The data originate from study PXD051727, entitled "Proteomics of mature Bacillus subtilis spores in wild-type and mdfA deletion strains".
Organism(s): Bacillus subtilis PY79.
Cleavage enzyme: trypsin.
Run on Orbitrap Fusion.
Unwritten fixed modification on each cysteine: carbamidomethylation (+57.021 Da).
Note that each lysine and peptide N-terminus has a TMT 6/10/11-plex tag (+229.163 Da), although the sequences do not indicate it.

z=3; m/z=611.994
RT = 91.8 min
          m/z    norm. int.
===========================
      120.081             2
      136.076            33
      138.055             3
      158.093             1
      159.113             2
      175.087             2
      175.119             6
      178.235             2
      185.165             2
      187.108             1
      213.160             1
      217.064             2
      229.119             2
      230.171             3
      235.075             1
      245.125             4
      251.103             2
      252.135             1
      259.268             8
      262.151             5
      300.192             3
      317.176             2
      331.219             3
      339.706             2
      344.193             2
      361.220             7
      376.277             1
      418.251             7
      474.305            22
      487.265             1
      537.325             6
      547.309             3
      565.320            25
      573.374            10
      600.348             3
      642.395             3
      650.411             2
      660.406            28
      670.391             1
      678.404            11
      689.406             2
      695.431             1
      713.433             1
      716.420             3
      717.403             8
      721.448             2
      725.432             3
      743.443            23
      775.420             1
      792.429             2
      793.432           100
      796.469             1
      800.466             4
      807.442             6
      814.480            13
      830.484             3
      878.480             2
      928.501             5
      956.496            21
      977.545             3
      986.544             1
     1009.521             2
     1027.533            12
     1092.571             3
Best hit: TSFLDYAM[+15.9949]SVIVSR [0.99]
Formula: C79[13C]4H133N18[15N]O25S
Calculated mass: 1832.9545 Da
Matched intensity: 87%
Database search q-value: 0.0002
Protein: DNA gyrase subunit A (gyrA, P05653)
Taxon: Bacillus subtilis
Neutral mass: 1832.960 Da
Residues whose order the peaks leave open: none
Peak identities: y1 175.12 | y2 262.15 | y3 361.22 | y4 474.31 | y5 573.37 | y6 660.41 | y7 807.44 | y8 878.48 | b1 331.22 | b2 418.25 | b3 565.32 | b4 678.40 | b5 793.43 | b6 956.50 | b7 1027.53 | y1-17 158.09 | y2-17 245.13 | y3-17 344.19 | y6-18 642.40 | y7-64 743.44 | y8-64 814.48 | y9-64 977.55 | y10-64 1092.57 | b3-18 547.31 | b5-18 775.42 | b7-18 1009.52 | a3 537.33 | a4 650.41 | a6 928.50 | int SV-28 159.11 | int VI-28 185.17 | int SV 187.11 | int VI 213.16 | int M[+15.9949]S-18 217.06 | int LD 229.12 | int M[+15.9949]S 235.08 | int SVI 300.19 | F immonium 120.08 | Y immonium 136.08 | tag ion 230.17